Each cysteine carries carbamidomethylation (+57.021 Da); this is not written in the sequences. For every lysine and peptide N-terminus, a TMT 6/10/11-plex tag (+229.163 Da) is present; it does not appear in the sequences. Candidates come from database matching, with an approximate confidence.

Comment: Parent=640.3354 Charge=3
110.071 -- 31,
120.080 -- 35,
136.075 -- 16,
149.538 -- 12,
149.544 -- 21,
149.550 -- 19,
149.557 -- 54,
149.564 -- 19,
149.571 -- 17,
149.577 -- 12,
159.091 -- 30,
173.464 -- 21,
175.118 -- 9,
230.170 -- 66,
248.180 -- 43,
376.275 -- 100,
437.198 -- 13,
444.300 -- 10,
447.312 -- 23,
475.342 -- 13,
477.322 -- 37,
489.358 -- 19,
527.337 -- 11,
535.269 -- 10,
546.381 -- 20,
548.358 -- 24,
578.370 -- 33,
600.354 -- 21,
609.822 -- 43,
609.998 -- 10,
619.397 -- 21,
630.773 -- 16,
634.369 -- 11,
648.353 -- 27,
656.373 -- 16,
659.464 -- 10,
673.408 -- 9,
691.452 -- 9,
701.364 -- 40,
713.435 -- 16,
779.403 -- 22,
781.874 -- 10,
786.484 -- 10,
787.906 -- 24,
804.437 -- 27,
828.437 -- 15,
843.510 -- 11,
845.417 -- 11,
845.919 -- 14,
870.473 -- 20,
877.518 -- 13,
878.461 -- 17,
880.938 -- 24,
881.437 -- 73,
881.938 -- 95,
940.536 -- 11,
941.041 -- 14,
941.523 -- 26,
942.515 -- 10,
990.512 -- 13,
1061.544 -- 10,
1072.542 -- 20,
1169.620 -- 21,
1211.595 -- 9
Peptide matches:
* DAAVDCFTEIVAK + a sodium ion in place of a proton (+21.982 Da) (site open) [probable, 90%]
From protein: Exportin-T (CTHT_0070330, G0SHK4)
Protein positions: 255-267
Protein's organism: Chaetomium thermophilum
Fragment ions: {"120.080": "immonium F", "230.170": "whole tag", "376.275": "y1", "447.312": "y2", "546.381": "y3", "609.822": "y8²⁺", "659.464": "y4", "701.364": "b5", "787.906": "y12²⁺"}

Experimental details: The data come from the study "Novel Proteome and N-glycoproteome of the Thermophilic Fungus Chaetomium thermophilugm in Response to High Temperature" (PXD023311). The sample comes from Thermochaetoides thermophila. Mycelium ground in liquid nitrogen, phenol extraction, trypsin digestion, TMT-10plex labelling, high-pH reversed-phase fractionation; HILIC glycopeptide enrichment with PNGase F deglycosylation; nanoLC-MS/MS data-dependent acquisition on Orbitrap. Conditions of this sample: strain: CGMCC 3.17990; material: mycelium; medium: CCM medium; time: 3 days growth; temperature: 30, 50 and 55 °C mixed in one TMT set; fraction: 15. The protease here was trypsin. Fragment spectra were generated by HCD and measured on Q Exactive Plus.